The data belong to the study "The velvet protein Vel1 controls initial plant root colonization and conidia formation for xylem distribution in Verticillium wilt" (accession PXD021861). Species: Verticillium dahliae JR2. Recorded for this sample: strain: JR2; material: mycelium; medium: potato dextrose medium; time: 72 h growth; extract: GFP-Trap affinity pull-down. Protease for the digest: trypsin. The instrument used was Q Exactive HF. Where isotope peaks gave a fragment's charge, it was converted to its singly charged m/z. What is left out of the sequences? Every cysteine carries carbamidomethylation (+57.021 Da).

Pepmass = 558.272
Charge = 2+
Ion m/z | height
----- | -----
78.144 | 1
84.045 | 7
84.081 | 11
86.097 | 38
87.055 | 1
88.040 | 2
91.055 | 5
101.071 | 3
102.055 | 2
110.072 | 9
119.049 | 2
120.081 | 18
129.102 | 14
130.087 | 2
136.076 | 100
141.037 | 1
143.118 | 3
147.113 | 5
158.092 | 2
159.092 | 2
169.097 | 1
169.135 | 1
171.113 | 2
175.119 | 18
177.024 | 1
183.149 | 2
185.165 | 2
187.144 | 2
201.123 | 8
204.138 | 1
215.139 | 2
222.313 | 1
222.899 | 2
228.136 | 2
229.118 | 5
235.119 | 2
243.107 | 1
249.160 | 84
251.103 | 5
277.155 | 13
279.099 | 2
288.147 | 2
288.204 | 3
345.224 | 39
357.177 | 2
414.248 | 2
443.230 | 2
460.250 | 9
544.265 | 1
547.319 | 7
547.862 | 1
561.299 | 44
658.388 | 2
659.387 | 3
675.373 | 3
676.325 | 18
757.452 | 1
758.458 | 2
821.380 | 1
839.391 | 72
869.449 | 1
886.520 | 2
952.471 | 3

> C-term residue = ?
Arginine, R.

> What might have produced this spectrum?
YIYDTN[+0.9840]GIR [high, 99%]

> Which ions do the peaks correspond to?
86.10 = immonium L/I, 88.04 = immonium D, 136.08 = immonium Y, 143.12 = internal-GI-CO, 158.09 = y(1)-NH3+, 171.11 = internal-GI, 175.12 = y(1)+, 249.16 = a(2)+, 251.10 = internal-YD-CO, 277.16 = b(2)+, 279.10 = internal-YD, 288.20 = y(2)+, 345.22 = y(3)+, 443.23 = y(4)-NH3+, 460.25 = y(4)+, 544.27 = y(5)-NH3+, 561.30 = y(5)+, 676.33 = y(6)+, 821.38 = y(7)-H2O+, 839.39 = y(7)+, 952.47 = y(8)+